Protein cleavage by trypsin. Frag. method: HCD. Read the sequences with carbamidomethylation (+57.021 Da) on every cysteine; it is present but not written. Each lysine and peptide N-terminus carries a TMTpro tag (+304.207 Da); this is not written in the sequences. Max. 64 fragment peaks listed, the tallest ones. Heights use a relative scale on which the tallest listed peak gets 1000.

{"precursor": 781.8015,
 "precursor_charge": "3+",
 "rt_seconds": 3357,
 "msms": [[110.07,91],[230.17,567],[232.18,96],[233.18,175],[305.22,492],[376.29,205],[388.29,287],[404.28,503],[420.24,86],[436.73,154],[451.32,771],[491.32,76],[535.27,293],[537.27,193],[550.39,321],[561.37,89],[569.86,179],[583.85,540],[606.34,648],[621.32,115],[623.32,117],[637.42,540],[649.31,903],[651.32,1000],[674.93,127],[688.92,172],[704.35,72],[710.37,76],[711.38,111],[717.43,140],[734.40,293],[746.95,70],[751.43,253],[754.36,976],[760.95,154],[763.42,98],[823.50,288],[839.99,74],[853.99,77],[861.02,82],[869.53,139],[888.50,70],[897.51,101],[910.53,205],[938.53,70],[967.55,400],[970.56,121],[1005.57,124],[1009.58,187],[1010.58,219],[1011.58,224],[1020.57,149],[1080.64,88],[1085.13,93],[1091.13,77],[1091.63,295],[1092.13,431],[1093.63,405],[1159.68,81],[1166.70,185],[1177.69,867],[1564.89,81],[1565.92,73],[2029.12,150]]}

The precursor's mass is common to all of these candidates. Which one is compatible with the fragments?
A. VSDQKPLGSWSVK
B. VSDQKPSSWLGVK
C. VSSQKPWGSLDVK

A. Matches among the b and y ions: 21 for A, 13 for B and 9 for C.

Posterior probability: 99%
Ions assigned: y(8) (1177.69), y(1) (451.32), b(3) (606.34), b(5)++ (583.85), y(3) (637.42), b(1) (404.28), whole tag (305.22), y(6) (967.55), y(2) (550.39), b(4) (734.40), y(4) (823.50), a(1) (376.29), y(5) (910.53), b(5) (1166.70), b(7)++ (688.92), b(9)++ (760.95), b(8)++ (717.43), y(10)++ (869.53), y(12)++ (970.56), b(11)++ (897.51), internal SDQK (763.42), internal QK (561.37), y(7) (1080.64), y(10)-NH3++ (861.02), y(8)-H2O (1159.68), b(10)++ (853.99), b(2) (491.32), b(11)-H2O++ (888.50), b(12)-NH3++ (938.53)